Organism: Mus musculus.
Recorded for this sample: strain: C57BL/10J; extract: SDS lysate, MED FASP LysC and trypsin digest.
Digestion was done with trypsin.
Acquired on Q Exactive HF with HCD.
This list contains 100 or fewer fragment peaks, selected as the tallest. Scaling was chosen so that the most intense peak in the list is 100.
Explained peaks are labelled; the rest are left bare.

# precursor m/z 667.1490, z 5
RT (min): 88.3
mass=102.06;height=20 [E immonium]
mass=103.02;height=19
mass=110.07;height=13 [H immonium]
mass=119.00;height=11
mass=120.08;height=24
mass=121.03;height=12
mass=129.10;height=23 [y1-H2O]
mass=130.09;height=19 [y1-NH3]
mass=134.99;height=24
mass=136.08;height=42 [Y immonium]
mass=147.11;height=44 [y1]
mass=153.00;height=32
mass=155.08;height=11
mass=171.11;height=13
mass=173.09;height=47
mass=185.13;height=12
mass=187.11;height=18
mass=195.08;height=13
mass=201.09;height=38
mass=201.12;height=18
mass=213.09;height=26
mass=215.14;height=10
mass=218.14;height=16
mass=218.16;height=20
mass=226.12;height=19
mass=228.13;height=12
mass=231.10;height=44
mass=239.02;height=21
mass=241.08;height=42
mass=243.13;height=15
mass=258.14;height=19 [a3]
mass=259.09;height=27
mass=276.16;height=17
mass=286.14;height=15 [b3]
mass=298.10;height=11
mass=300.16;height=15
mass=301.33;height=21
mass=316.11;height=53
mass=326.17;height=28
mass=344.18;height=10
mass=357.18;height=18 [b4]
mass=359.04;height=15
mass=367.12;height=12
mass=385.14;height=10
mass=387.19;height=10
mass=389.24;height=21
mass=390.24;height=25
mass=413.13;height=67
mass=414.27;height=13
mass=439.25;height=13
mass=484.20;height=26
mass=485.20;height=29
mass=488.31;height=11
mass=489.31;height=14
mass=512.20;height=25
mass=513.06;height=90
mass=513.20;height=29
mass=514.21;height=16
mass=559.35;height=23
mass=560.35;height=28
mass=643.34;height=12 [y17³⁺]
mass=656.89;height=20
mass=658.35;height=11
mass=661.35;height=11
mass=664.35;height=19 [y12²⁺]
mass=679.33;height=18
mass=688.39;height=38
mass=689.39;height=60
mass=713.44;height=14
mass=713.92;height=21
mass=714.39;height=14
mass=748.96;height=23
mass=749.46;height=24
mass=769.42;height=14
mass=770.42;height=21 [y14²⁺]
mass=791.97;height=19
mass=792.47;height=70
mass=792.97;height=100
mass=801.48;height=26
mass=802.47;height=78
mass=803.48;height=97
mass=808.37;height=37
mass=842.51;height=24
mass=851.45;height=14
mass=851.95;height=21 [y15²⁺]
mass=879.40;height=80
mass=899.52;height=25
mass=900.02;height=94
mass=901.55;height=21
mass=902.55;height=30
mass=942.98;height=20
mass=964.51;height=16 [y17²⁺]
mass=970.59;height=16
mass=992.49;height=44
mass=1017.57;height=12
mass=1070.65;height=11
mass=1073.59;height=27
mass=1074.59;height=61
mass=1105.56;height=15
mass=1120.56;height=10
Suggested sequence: DGLALGVGRDLSSYPQYLVVGNHLSGEHHLK, 60% / something unlisted, 40%
Looks chimeric with: EEGDVLEAVLEK/2 at m/z 665.84, with b2 (259.09); y2 (276.16); b3 (316.11); y3 (389.24); y4 (488.31); y5 (559.35); y6 (688.39)